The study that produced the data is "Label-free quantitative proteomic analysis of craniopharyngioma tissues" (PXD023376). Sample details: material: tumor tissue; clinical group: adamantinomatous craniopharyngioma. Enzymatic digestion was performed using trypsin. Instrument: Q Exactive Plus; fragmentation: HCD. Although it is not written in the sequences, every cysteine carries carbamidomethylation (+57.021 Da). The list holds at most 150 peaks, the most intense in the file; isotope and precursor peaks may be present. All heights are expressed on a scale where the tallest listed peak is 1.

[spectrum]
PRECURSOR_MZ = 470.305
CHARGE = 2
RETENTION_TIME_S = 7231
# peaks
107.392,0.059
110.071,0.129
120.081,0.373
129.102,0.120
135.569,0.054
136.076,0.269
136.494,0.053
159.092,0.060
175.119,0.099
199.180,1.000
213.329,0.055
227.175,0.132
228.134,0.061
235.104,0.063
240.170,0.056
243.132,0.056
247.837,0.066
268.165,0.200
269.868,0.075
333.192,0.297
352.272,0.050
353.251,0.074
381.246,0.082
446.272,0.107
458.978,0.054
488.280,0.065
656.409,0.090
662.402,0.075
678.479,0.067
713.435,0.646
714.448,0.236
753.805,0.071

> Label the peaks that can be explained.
[(333.192, "y2 +WK"), (446.272, "y3 +L"), (656.409, "y5 +PI"), (713.435, "y6 +G"), (227.175, "b2 +LI"), (381.246, "b4 +GP"), (129.102, "y1-H2O"), (199.180, "a2"), (353.251, "a4"), (268.165, "int IGP"), (159.092, "immonium W")]

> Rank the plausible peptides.
LIGPILWK (0.99)

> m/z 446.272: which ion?
Peak at m/z 446.272, assigned y3: the last 3 residues (LWK), charge 1+.

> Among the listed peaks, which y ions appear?
y2, y3, y5 and y6.

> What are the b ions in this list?
b2 and b4.